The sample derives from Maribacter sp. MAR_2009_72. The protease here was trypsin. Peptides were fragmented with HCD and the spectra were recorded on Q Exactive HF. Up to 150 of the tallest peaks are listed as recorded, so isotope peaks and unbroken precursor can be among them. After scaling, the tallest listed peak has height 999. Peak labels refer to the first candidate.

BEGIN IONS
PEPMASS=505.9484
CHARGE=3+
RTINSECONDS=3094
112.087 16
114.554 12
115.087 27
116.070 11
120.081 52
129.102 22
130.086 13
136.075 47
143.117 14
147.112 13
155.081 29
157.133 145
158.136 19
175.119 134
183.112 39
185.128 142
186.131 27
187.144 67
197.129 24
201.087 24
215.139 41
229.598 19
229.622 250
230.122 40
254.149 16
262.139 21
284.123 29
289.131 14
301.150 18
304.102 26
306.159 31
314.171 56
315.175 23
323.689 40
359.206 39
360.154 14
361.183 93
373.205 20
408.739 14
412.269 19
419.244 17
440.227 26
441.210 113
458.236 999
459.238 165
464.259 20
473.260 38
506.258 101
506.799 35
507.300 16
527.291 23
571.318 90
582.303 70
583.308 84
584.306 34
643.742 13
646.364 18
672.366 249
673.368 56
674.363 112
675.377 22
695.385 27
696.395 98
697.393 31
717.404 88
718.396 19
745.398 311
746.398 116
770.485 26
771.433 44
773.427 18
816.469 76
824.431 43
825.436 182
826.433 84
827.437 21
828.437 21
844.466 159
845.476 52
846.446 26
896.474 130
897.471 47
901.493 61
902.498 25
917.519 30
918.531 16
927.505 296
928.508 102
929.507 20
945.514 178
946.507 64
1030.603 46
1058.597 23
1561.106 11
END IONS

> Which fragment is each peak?
175.119 is y1 +R; 361.183 is y3 +GE; 458.236 is y4 +P; 229.622 is y4^2+; 571.318 is y5 +I; 672.366 is y6 +T; 771.433 is y7 +V; 412.269 is b4; 527.291 is b5 +D; 674.363 is b6 +F; 745.398 is b7 +A; 373.205 is b7^2+; 844.466 is b8 +V; 945.514 is b9 +T; 473.260 is b9^2+; 1058.597 is b10 +I; 440.227 is y4-H2O; 441.210 is y4-NH3; 927.505 is b9-H2O; 464.259 is b9-H2O^2+; 115.087 is a2; 646.364 is a6; 717.404 is a7; 816.469 is a8; 917.519 is a9; 1030.603 is a10; 155.081 is int. PG; 187.144 is int. TI-CO; 197.129 is int. TI-H2O; 215.139 is int. TI; 284.123 is int. PGE; 112.087 is imm. R-NH3; 120.081 is imm. F; 230.122 is y4^2+ 13C; 459.238 is y4 13C; 673.368 is y6 13C; 746.398 is b7 13C; 845.476 is b8 13C; 928.508 is b9-H2O 13C; 929.507 is b9-H2O 13C2

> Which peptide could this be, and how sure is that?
{"AALRDFAVTIPGER": 0.99}
Apparently also in the isolation window: LAEIYLMR, 2+, precursor 504.78. Ions: 185.128 is b2; 306.159 is y2; 314.171 is b3; 419.244 is y3; 582.303 is y4; 824.431 is y6